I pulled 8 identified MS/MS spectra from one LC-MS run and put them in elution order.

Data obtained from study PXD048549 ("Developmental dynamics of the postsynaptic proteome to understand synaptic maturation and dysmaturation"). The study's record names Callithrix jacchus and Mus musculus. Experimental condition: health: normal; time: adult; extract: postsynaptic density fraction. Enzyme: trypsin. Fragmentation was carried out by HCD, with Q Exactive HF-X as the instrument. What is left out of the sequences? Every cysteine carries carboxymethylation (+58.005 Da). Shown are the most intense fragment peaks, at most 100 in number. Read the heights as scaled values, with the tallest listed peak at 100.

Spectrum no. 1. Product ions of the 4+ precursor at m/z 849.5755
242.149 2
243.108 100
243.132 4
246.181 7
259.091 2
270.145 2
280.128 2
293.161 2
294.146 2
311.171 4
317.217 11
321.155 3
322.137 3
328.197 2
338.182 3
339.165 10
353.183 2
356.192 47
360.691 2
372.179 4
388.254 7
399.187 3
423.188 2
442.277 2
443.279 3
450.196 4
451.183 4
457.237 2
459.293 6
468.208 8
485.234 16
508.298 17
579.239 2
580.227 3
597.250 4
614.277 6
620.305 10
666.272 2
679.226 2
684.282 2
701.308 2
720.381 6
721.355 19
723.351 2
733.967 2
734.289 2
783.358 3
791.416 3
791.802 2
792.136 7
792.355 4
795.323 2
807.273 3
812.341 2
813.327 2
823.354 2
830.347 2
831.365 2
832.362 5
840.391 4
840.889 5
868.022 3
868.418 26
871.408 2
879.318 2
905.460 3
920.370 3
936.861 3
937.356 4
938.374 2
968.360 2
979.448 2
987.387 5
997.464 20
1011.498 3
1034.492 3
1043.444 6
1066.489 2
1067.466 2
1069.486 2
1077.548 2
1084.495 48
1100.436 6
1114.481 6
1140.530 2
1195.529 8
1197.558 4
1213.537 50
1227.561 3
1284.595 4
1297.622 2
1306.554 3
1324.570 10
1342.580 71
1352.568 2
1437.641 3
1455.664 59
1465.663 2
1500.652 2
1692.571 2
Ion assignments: 508.298 is y4, 720.381 is y6 +PD, 360.691 is y6 2+, 791.416 is y7 +A, 1011.498 is y9 +GY, 1140.530 is y10 +E, 936.861 is y16 2+, 987.387 is y17 2+ +T, 1100.436 is y19 2+ +PE, 733.967 is y19 3+, 679.226 is b6, 807.273 is b7 +Q, 920.370 is b8 +L, 1692.571 is b15-NH3, 937.356 is y16 2+ 13C
Matches:
#1 TTDACEQLCDPETGECSCHEGYAPDPVHR (prob. 0.90)
Species: Callithrix jacchus | Precursor neutral mass: 3394.273 Da
Further peaks fit a co-eluting peptide: NQLEESEFTCAAAVK/2 at m/z 849.39, with 243.108 is b2, 246.181 is y2, 317.217 is y3, 356.192 is b3, 388.254 is y4, 459.293 is y5, 485.234 is b4, 614.277 is b5, 620.305 is y6, 701.308 is b6, 721.355 is y7, 830.347 is b7, 868.418 is y8, 997.464 is y9, 1084.495 is y10, 1213.537 is y11, 1342.580 is y12, 1455.664 is y13

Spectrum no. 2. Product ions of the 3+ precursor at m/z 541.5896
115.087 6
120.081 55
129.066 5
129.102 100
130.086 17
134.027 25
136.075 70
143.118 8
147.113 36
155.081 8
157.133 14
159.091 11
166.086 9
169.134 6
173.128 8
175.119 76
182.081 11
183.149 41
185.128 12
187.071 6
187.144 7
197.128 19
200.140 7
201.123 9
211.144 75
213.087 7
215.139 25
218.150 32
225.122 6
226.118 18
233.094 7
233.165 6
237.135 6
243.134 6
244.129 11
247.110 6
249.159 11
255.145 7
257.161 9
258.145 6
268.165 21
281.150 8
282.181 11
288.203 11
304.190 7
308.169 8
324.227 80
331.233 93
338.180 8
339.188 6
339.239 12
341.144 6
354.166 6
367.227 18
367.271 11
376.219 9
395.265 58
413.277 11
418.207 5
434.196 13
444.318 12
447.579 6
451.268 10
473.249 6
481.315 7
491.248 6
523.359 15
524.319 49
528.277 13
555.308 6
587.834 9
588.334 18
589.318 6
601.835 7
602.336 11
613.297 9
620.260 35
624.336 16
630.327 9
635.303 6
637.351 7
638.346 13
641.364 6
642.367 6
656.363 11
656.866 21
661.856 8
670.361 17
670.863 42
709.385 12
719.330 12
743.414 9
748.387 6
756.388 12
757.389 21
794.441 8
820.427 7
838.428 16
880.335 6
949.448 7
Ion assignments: 175.119 is y1 +R, 434.196 is y4 +SGD, 620.260 is y6 +GE, 719.330 is y7 +V, 880.335 is y8 +C, 630.327 is b5, 743.414 is b6 +I, 613.297 is b5-NH3, 602.336 is a5
Matches:
#1 KLCLNICVGESGDR (prob. 0.90)
Precursor neutral mass: 1621.747 Da

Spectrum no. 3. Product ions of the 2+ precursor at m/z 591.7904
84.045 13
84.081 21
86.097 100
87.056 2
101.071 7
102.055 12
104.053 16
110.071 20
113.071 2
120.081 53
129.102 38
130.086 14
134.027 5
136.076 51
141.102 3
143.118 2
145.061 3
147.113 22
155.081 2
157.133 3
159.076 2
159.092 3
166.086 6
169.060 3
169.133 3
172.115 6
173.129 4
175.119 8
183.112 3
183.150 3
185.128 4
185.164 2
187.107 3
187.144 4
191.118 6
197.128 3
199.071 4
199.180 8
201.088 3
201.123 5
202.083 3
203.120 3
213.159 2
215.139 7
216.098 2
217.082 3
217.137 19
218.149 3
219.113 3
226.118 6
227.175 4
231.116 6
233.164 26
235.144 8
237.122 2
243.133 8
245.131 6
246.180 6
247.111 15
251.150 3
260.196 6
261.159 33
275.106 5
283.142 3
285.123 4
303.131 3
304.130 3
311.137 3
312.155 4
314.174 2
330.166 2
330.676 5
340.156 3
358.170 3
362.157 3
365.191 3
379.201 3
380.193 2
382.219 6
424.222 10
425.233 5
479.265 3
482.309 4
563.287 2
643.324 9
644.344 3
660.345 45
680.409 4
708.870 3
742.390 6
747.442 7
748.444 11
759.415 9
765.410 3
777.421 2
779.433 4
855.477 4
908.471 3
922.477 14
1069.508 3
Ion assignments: 147.113 is y1 +K, 260.196 is y2 +L, 779.433 is y7, 908.471 is y8 +E, 275.106 is b2 +LC, 129.102 is y1-H2O, 130.086 is y1-NH3, 247.111 is a2, 84.045 is E-H2O immonium, 84.081 is K-NH3 immonium, 86.097 is L/I immonium, 102.055 is E immonium, 120.081 is F immonium
Matches:
#1 LCEGFSEVLK (prob. 0.95)
Precursor neutral mass: 1181.566 Da

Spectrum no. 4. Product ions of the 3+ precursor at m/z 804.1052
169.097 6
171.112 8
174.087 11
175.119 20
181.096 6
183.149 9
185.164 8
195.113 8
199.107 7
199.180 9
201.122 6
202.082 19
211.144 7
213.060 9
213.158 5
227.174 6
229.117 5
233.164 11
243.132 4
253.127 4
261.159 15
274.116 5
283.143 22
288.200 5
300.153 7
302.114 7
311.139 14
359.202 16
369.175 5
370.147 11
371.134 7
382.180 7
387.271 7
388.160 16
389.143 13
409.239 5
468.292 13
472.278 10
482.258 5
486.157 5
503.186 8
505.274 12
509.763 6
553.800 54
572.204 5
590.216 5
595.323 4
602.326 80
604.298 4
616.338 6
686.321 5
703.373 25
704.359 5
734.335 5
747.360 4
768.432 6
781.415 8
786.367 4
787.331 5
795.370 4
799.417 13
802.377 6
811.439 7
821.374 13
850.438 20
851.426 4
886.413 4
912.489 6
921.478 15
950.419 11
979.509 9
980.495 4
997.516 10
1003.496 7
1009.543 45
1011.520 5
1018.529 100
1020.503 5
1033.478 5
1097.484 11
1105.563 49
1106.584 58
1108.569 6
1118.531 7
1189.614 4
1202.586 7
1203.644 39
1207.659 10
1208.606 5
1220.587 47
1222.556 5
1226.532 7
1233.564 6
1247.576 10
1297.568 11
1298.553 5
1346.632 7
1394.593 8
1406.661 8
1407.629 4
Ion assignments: 175.119 is y1 +R, 468.292 is y4 +PPV, 811.439 is y7 +SQQ, 912.489 is y8 +T, 1009.543 is y9 +P, 505.274 is y9 2+, 1106.584 is y10 +P, 553.800 is y10 2+, 1203.644 is y11 +P, 602.326 is y11 2+, 227.174 is b2 +LL, 799.417 is b8, 997.516 is b10 +PT, 1207.659 is b12 +PL, 482.258 is b5-H2O, 781.415 is b8-H2O, 979.509 is b10-H2O, 199.180 is a2, 300.153 is internal-LEG
Matches:
#1 LLEGSLGEPTPLPPPTSQQPPVR (prob. 0.90)
Species: Callithrix jacchus | Precursor neutral mass: 2409.294 Da
Further peaks fit a co-eluting peptide: NSWDSPAFSNDVIR/2 at m/z 804.38, with 202.082 is b2, 288.200 is y2, 387.271 is y3, 388.160 is b3, 503.186 is b4, 590.216 is b5, 616.338 is y5, 703.373 is y6, 850.438 is y7, 921.478 is y8, 1018.529 is y9, 1105.563 is y10, 1220.587 is y11, 1406.661 is y12

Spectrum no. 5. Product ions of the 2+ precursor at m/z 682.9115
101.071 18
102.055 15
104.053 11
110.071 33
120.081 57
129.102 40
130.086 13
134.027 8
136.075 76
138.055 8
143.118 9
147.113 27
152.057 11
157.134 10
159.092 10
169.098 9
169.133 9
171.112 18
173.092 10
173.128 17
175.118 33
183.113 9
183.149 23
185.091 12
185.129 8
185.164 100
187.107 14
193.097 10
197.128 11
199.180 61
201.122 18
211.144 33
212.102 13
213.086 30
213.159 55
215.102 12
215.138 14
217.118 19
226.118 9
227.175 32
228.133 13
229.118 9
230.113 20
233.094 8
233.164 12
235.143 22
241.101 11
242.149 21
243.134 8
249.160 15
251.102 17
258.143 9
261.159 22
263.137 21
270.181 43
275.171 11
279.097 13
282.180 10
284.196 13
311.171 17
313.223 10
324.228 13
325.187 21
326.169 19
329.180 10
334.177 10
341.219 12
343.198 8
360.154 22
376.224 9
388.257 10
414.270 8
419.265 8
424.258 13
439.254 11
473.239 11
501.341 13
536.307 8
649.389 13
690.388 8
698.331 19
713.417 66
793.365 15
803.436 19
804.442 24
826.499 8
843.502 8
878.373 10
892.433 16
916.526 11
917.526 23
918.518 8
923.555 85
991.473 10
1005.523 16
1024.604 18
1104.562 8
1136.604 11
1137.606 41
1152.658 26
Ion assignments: 147.113 is y1 +K, 275.171 is y2 +Q, 388.257 is y3 +I, 501.341 is y4 +L, 713.417 is y6 +PD, 826.499 is y7 +L, 923.555 is y8 +P, 1024.604 is y9 +T, 1152.658 is y11 +GA, 213.159 is b2 +VL, 270.181 is b3 +G, 341.219 is b4 +A, 129.102 is y1-H2O, 130.086 is y1-NH3, 258.143 is y2-NH3, 424.258 is b5-H2O, 185.164 is a2, 313.223 is a4, 212.102 is internal-GAT-H2O, 230.113 is internal-GAT, 242.149 is internal-LGA, 326.169 is internal-LPD, 343.198 is internal-LGAT, 439.254 is internal-LPDL, 536.307 is internal-PLPDL, 649.389 is internal-PLPDLI, 101.071 is Q immonium
Matches:
#1 VLGATPLPDLIQK (prob. 0.99)
Species: Callithrix jacchus | Precursor neutral mass: 1363.808 Da

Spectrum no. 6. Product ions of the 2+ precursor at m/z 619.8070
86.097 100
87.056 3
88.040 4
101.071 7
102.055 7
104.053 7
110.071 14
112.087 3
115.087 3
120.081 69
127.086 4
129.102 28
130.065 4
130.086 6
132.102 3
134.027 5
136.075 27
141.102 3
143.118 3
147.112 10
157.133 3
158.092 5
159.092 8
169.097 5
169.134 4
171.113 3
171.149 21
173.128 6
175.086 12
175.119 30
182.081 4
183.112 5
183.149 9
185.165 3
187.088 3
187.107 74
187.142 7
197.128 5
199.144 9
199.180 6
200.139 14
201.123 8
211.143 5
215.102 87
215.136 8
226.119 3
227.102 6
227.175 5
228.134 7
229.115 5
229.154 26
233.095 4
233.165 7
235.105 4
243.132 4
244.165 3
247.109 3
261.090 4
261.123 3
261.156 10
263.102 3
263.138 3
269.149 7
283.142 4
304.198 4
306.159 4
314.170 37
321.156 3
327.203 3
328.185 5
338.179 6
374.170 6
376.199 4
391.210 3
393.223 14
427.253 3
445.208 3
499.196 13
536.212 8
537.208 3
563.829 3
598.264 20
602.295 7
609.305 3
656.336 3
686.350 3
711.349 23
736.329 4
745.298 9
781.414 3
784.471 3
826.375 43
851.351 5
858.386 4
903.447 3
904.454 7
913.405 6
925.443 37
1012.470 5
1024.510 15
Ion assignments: 175.119 is y1 +R, 338.179 is y2 +Y, 499.196 is y3 +C, 598.264 is y4 +V, 711.349 is y5 +L, 826.375 is y6 +D, 925.443 is y7 +V, 1024.510 is y8 +V, 215.102 is b2 +DV, 314.170 is b3 +V, 158.092 is y1-NH3, 321.156 is y2-NH3, 88.040 is a1, 187.107 is a2, 171.149 is internal-VV-CO, 199.144 is internal-VV, 201.123 is internal-DL-CO, 229.115 is internal-DL, 233.095 is internal-VC-CO, 261.090 is internal-VC, 328.185 is internal-VDL, 427.253 is internal-VVDL, 86.097 is L/I immonium, 112.087 is R-NH3 immonium, 136.075 is Y immonium
Matches:
#1 DVVVDLVCYR (prob. 0.99)
Precursor neutral mass: 1237.599 Da

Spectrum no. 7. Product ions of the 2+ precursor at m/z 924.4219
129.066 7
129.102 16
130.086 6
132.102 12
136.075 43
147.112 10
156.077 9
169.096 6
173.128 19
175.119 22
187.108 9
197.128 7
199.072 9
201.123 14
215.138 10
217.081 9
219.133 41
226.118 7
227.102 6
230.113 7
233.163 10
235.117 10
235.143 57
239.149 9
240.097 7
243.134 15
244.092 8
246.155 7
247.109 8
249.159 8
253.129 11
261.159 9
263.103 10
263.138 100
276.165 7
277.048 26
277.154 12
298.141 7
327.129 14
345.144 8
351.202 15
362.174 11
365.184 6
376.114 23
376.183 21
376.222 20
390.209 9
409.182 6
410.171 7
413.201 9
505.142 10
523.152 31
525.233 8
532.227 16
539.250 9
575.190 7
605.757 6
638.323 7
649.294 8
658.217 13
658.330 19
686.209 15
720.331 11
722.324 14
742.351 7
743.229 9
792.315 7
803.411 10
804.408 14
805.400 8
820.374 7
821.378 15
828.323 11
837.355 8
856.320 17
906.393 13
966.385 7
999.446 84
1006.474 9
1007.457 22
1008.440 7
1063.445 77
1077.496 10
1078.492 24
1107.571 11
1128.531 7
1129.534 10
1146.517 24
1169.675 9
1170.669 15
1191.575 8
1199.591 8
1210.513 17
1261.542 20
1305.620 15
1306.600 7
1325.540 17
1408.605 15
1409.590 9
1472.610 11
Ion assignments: 175.119 is y1 +R, 409.182 is y3 +SM[Oxidation], 722.324 is y6 +QNA, 837.355 is y7 +D, 966.385 is y8 +E, 1063.445 is y9 +P, 532.227 is y9 2+, 1210.513 is y10 +F, 605.757 is y10 2+, 1325.540 is y11 +D, 1472.610 is y12 +F, 263.138 is b2 +VY, 376.222 is b3 +L, 638.323 is b5 +FD, 658.330 is y6-CH4SO, 410.171 is y7-H2O 2+, 999.446 is y9-CH4SO, 1146.517 is y10-CH4SO, 1261.542 is y11-CH4SO, 1408.605 is y12-CH4SO, 235.143 is a2, 376.183 is internal-LFD, 539.250 is internal-YLFD, 136.075 is Y immonium
Matches:
#1 VYLFDFPEDQNASM[Oxidation]R (prob. 0.99)
Species: Callithrix jacchus | Precursor neutral mass: 1846.829 Da

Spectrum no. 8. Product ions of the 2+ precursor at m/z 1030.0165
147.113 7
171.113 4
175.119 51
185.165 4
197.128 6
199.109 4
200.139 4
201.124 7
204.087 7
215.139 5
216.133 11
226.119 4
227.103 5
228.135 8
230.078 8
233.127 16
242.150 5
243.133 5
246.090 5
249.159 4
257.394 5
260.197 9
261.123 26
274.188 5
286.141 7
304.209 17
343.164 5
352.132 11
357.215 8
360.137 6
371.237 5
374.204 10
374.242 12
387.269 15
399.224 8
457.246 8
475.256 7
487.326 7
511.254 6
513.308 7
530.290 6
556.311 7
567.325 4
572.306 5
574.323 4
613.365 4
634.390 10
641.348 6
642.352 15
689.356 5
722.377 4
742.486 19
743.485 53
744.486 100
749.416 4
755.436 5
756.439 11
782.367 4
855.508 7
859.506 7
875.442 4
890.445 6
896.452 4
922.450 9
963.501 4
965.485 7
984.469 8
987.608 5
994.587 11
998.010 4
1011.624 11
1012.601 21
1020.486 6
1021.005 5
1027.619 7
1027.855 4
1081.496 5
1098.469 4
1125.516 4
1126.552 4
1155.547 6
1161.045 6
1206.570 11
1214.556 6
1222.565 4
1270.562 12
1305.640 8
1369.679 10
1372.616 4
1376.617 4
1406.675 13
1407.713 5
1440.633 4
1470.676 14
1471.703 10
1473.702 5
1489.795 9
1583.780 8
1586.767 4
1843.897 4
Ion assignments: 147.113 is y1 +K, 260.197 is y2 +L, 374.242 is y3 +N, 487.326 is y4 +I, 634.390 is y5 +F, 749.416 is y6 +D, 896.452 is y7 +M[Oxidation], 1155.547 is y9 +QM, 1270.562 is y10 +D, 1470.676 is y12 +TV, 1583.780 is y13 +L, 1843.897 is y15 +PY, 922.450 is y15 2+, 216.133 is b2 +SK, 357.215 is y3-NH3, 963.501 is y8-CH4SO, 1305.640 is y11-CH4SO, 890.445 is y15-CH4SO 2+, 199.109 is b2-NH3, 572.306 is b5-NH3, 998.010 is precursor-CH4SO 2+, 1021.005 is precursor-H2O 2+
Matches:
#1 SKPYLTVDQMM[Oxidation]DFINLK (prob. 0.95)
#2 SKPYLTVDQM[Oxidation]MDFINLK (prob. 0.05)
Too few site-determining ions to place the modification firmly.
Precursor neutral mass: 2058.018 Da